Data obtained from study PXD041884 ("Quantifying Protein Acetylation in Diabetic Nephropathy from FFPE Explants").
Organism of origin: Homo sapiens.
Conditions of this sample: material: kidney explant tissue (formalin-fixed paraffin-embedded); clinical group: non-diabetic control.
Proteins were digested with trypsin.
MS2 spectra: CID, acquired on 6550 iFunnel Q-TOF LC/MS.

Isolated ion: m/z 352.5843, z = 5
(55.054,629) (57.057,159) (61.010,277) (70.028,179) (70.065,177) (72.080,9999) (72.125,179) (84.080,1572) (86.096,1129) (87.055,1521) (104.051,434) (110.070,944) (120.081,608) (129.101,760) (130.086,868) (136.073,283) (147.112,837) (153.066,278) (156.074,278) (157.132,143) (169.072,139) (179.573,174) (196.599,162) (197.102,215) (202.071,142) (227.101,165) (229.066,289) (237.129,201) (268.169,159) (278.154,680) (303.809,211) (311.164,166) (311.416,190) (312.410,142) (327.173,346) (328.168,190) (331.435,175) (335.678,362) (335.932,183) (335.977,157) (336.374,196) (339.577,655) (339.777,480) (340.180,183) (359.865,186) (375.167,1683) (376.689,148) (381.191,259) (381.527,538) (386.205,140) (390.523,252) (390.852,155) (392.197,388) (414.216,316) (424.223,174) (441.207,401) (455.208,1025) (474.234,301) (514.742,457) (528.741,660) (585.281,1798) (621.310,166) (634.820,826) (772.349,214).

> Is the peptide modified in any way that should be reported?
Nope.

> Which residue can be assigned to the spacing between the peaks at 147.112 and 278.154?
The residue mass of methionine (M) is 131.040, which matches the gap of 131.042.

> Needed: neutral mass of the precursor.
M = (m/z − 1.00728) × 5 = 1757.885 Da.

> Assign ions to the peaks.
immonium V 72.080 | immonium K-17 84.080 | immonium L/I 86.096 | immonium N 87.055 | immonium M 104.051 | immonium H 110.070 | immonium F 120.081 | y1-18 129.101 | y1-17 130.086 | immonium Y 136.073 | y1 147.112 | y3^2 196.599 | y2 278.154 | b6^3 303.809 | y3-17 375.167 | b8^3 390.523 | y3 392.197 | b6^2 455.208 | y4-17 474.234 | b7^2 528.741 | b8^2 585.281 | b9^2 634.820 | b5 772.349

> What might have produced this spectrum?
YREWHHFLVVNMK 99%

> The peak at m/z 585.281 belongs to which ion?
Identity of m/z 585.281: b8^2 - the first 8 residues (YREWHHFL), charge 2+.

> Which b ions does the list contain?
b5, b6, b7, b8 and b9.